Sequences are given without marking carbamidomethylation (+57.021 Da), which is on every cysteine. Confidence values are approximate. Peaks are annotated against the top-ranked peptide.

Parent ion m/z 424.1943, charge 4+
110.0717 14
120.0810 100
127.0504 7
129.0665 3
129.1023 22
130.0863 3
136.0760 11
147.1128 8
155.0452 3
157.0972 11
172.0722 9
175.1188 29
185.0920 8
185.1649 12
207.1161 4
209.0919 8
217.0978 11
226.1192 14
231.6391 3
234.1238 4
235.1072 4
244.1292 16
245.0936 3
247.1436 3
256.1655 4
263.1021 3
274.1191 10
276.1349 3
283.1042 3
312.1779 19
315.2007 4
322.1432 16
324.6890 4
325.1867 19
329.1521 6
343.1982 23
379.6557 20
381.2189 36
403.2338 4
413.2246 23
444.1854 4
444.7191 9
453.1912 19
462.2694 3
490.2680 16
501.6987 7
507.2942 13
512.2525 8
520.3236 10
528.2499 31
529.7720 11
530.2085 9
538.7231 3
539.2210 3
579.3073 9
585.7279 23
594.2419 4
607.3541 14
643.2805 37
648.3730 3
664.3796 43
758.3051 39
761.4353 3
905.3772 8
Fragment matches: 110.0717: imm. H; 120.0810: imm. F; 172.0722: GN internal; 175.1188: y1+; 207.1161: y3++; 226.1192: b2-H2O+; 235.1072: FD-CO internal; 244.1292: b2+; 247.1436: VF internal; 263.1021: FD internal; 276.1349: FQ internal; 312.1779: y2+; 315.2007: a3+; 322.1432: y5++; 325.1867: b3-H2O+; 343.1982: b3+; 379.6557: y6++; 413.2246: y3+; 444.1854: y7-H2O++; 453.1912: y7++; 462.2694: a4+; 490.2680: b4+; 501.6987: y8-NH3++; 528.2499: y4+; 530.2085: y9-NH3++; 538.7231: y9++; 539.2210: y9++ 13C; 594.2419: y10-NH3++; 643.2805: y5+; 758.3051: y6+; 905.3772: y7+
Proposed peptide: DKVFQGNFDN[+0.9840]DTHR
Reliability: very strong
Formula: C72H104N22O26
Calculated monoisotopic mass: 1692.7492 Da
Mass error: -0.7 ppm
Backbone bonds with an ion: 11 of 13

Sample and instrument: Material from Homo sapiens was analysed. Proteins were digested with trypsin. Peptides were fragmented with HCD.